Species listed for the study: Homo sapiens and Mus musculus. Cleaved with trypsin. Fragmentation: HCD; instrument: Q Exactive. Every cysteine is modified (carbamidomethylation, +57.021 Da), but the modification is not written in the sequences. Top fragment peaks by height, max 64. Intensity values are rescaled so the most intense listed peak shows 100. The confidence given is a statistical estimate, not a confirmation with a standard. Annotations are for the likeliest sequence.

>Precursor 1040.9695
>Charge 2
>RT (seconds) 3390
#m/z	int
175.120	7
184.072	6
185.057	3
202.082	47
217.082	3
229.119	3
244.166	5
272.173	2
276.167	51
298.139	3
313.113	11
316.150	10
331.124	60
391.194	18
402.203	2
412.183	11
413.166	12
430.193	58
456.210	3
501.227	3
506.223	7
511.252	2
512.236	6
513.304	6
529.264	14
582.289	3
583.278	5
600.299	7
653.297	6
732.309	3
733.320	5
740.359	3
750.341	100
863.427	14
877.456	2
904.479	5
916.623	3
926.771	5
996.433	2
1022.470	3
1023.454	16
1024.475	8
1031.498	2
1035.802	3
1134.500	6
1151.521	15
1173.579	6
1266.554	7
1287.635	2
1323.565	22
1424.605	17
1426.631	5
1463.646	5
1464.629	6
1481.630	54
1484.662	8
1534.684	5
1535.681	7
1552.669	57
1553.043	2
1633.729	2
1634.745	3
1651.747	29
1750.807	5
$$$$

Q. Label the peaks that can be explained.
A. {"750.34": "y6", "331.12": "b3", "430.19": "b4", "1552.67": "y14", "1481.63": "y13", "276.17": "y2", "202.08": "b2", "1651.75": "y15", "1323.57": "y11", "391.19": "y3", "1424.61": "y12", "1023.45": "y8", "1151.52": "y9", "863.43": "y7", "529.26": "b5", "413.17": "b4-NH3", "412.18": "b4-H2O", "313.11": "b3-H2O", "316.15": "int. SEV", "506.22": "y4", "600.30": "b6", "1266.55": "y10", "175.12": "y1", "512.24": "b5-NH3", "184.07": "b2-H2O", "1134.50": "y9-NH3", "583.28": "b6-NH3", "733.32": "y6-NH3", "1750.81": "y16", "582.29": "b6-H2O", "185.06": "b2-NH3", "229.12": "int. EV", "1634.75": "y15-H2O M+1", "298.14": "int. SEV-H2O", "217.08": "int. SE", "740.36": "b8-H2O", "732.31": "y13-H2O^2+", "511.25": "b5-H2O", "1633.73": "y15-H2O"}

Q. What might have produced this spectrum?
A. {"NSEVVAGTGDQCLPFDDTR": "99%"}

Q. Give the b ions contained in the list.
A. b2, b3, b4, b5 and b6.